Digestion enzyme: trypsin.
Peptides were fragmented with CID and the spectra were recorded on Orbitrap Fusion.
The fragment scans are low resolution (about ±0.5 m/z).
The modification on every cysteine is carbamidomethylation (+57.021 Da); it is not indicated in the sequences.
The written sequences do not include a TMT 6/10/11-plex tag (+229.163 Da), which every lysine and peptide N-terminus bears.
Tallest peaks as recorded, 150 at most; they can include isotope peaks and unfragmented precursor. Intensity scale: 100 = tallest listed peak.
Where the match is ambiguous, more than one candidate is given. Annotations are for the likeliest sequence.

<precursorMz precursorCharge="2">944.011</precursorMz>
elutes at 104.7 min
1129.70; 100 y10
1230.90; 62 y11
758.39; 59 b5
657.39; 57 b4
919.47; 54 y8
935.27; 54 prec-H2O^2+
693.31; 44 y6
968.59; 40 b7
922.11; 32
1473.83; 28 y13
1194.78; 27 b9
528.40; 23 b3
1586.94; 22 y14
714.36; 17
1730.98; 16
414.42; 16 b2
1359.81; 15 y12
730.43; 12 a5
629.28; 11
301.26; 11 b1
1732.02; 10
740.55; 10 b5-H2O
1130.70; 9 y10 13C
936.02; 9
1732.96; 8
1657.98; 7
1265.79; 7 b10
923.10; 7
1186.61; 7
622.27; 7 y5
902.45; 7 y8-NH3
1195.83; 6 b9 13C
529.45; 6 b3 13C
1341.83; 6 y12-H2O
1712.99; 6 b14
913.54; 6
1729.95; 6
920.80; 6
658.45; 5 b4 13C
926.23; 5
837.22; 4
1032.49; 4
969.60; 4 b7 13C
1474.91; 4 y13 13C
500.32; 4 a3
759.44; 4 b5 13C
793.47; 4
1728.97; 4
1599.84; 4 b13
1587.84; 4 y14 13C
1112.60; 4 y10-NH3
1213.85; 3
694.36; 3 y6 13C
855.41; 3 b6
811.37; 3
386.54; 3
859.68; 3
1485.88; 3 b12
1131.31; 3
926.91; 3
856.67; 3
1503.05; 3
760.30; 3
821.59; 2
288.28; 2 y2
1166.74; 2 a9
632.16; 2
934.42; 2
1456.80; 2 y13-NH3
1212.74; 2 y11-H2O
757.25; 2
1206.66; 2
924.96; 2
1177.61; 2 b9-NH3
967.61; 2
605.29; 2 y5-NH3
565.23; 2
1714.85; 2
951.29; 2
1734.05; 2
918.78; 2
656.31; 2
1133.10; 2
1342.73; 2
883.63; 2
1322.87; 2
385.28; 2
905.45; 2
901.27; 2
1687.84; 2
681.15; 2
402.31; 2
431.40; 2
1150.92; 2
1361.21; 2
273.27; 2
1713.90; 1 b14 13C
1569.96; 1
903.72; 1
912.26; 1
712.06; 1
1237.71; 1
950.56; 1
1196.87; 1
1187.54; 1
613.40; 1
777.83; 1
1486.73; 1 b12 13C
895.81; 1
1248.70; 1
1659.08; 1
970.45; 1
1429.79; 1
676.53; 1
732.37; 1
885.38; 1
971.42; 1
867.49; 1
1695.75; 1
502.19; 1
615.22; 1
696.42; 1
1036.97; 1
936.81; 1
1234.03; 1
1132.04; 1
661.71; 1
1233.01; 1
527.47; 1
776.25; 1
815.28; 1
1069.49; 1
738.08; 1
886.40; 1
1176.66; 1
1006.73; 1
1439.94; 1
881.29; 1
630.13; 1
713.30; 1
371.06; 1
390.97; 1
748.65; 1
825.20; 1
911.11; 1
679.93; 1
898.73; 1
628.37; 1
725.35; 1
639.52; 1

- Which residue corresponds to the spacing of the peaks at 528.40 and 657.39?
  A difference of 128.99 is observed; it matches glutamate (E), residue mass 129.04.

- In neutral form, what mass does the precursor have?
  Using (m/z − 1.00728) × 2, the mass is 1886.007 Da.

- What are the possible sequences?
  ALNETPLPEAGYNLR (0.99)

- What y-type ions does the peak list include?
  y2, y5, y6, y8, y10, y11, y12, y13 and y14.

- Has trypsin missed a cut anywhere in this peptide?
  Count: 0.

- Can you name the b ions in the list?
  b1, b2, b3, b4, b5, b6, b7, b9, b10, b12, b13 and b14.

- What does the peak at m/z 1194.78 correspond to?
  The signal at m/z 1194.78 corresponds to b9, namely the first 9 residues (ALNETPLPE), charge 1+.